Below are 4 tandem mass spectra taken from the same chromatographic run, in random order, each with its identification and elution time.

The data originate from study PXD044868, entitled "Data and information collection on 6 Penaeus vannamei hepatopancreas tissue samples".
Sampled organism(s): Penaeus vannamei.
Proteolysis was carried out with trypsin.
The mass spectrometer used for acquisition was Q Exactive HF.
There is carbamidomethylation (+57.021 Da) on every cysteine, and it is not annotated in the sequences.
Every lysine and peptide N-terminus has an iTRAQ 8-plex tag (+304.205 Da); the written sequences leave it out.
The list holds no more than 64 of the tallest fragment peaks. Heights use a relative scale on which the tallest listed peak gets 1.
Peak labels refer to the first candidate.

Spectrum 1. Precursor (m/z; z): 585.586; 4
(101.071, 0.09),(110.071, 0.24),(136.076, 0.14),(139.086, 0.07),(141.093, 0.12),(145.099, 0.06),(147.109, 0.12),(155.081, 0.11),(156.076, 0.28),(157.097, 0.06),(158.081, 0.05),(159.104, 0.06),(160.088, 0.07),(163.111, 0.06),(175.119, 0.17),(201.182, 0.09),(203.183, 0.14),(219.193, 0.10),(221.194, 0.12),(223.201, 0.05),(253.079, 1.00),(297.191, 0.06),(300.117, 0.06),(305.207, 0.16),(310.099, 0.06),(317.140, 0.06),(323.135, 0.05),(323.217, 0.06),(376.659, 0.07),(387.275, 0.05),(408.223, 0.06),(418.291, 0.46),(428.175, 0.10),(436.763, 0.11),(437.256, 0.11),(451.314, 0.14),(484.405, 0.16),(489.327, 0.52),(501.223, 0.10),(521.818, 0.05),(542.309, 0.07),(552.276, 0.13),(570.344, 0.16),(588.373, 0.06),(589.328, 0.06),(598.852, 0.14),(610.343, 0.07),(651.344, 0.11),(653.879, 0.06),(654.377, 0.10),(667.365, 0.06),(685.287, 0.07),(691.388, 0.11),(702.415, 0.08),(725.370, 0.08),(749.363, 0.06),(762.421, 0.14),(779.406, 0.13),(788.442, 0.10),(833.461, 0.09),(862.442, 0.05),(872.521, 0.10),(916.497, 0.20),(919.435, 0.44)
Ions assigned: 101.07 imm(Q), 110.07 imm(H), 156.08 y1, 300.12 PSD internal, 418.29 b1, 428.18 PSDQ internal, 436.76 y5²⁺, 489.33 b2, 521.82 y7²⁺, 570.34 y8²⁺, 588.37 y2, 598.85 y9²⁺, 654.38 y10-NH3²⁺, 702.42 y3, 788.44 b5, 872.52 y5, 916.50 b6
Sequence: LAPSDQVQGPGIGINKH
Match confidence: 0.99
Other candidates: none
RT: 33.6 min

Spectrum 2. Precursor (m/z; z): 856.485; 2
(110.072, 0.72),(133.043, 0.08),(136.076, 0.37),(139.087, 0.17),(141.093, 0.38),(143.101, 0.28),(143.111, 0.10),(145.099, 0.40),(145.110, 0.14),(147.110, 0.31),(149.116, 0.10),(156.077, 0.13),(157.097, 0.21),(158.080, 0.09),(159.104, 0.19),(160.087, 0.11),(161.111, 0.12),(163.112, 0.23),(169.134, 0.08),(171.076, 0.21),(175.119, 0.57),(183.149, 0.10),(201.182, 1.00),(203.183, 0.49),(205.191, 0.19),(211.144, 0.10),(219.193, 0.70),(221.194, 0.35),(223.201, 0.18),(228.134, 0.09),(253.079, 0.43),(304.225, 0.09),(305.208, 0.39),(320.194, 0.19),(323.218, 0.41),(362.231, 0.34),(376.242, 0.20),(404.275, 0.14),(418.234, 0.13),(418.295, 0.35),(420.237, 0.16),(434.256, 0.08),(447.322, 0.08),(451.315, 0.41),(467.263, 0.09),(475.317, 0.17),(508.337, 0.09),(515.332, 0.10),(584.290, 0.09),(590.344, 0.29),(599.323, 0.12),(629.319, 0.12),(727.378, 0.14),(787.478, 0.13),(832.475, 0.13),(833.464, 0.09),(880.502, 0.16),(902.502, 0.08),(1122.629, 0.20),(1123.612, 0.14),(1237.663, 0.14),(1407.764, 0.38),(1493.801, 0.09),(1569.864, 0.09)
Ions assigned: 110.07 imm(H), 175.12 y1, 362.23 b1, 447.32 a2, 475.32 b2, 515.33 y4, 590.34 b3, 599.32 b8²⁺, 832.48 b5, 880.50 y7, 1122.63 y9, 1237.66 y10
Sequence: GIDLEHVEVLQR
Match confidence: 0.99
Other candidates: none
RT: 40.4 min

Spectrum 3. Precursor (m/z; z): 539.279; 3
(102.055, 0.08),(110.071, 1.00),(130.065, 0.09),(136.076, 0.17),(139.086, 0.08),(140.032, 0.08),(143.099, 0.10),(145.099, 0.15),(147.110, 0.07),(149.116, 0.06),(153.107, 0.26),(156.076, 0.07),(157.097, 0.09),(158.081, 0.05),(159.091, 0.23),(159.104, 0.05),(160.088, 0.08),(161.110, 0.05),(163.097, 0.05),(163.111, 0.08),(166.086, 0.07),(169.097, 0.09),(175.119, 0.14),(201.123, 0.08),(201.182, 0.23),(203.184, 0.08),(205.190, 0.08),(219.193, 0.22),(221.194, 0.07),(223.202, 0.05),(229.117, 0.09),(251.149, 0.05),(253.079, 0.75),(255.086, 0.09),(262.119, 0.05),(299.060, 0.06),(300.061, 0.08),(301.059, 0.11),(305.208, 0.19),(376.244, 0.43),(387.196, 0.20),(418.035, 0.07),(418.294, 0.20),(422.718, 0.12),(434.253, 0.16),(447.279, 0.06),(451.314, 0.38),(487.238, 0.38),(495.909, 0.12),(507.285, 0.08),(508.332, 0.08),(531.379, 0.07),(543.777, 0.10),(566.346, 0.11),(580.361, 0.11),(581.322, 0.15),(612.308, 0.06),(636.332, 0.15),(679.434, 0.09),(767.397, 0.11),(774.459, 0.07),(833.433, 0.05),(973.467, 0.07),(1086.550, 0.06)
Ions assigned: 102.06 imm(E), 110.07 imm(H), 229.12 y2-NH3, 376.24 b1, 387.20 b4²⁺, 422.72 b5²⁺, 487.24 b6²⁺, 507.29 b2, 543.78 b7²⁺, 612.31 b8²⁺, 636.33 b3, 973.47 b6, 1086.55 b7
Sequence: AMEHAEIHFNL
Match confidence: 0.99
Other candidates: none
RT: 43.4 min

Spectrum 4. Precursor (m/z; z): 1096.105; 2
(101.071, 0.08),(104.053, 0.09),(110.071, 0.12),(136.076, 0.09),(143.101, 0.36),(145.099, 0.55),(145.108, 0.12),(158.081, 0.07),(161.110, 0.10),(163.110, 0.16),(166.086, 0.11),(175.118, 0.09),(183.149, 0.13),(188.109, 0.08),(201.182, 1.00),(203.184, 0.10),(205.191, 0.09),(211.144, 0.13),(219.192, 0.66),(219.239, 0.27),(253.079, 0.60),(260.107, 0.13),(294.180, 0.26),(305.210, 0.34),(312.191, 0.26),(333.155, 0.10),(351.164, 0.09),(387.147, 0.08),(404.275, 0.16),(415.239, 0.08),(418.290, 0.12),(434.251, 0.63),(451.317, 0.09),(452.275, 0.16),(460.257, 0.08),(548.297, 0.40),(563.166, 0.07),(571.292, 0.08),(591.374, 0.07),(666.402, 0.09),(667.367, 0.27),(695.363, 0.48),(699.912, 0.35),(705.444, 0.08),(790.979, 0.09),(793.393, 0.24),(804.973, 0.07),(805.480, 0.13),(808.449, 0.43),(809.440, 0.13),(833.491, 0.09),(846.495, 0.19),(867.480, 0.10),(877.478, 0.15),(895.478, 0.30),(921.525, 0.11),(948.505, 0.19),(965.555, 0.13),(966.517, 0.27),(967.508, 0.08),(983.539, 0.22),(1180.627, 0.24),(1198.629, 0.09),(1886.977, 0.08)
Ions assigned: 101.07 imm(Q), 104.05 imm(M), 166.09 y1, 294.18 PLT-H2O internal, 305.21 intact tag, 312.19 PLT internal, 333.16 y3-H2O, 351.16 y3, 434.25 b1, 548.30 b2, 571.29 PLTMQ internal, 591.37 SAK internal, 667.37 a3, 695.36 b3, 699.91 b7²⁺, 793.39 y7, 804.97 b9²⁺, 805.48 b9²⁺ M+1, 808.45 b4, 846.50 b10-H2O²⁺, 867.48 a5, 877.48 b5-H2O, 895.48 b5, 948.51 b6-H2O, 966.52 b6
Sequence: ENFLSAKPLTMQGF
Match confidence: 0.99
Other candidates: none
RT: 52.5 min